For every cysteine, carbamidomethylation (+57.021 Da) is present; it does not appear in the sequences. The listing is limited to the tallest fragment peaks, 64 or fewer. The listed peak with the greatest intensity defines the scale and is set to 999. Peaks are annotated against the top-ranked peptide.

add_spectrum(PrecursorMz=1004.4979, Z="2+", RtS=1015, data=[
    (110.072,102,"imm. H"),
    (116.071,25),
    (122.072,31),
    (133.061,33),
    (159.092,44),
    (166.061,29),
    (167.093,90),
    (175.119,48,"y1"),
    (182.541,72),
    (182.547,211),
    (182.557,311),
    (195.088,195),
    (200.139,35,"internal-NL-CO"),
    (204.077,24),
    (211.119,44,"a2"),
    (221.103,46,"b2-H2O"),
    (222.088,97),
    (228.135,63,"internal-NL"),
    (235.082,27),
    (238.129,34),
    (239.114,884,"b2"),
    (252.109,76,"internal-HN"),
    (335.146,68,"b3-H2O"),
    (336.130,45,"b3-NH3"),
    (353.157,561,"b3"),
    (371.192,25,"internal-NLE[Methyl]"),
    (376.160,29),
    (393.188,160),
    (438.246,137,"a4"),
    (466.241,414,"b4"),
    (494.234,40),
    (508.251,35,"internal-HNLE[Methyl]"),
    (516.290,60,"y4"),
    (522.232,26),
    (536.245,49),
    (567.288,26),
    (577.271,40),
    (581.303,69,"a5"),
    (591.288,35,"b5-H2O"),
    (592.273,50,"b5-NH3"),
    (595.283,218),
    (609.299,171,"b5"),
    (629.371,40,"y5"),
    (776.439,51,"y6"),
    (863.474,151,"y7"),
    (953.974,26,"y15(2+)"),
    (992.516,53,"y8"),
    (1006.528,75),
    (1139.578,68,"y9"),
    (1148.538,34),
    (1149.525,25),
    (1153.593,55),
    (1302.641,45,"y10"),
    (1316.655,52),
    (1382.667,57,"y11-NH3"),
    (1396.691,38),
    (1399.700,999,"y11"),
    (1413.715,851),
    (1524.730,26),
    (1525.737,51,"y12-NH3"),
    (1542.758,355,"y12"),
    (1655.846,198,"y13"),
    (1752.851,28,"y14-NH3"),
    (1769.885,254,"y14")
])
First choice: THNLE[Methyl]PYFESFINNLR, probability 80%; else THNLEPYFE[Methyl]SFINNLR, probability 5%
The peaks do not settle the modification site.

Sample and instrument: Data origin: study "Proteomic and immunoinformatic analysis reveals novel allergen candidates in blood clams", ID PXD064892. Proteins were cut into peptides with trypsin. These spectra were measured on Orbitrap Exploris 240.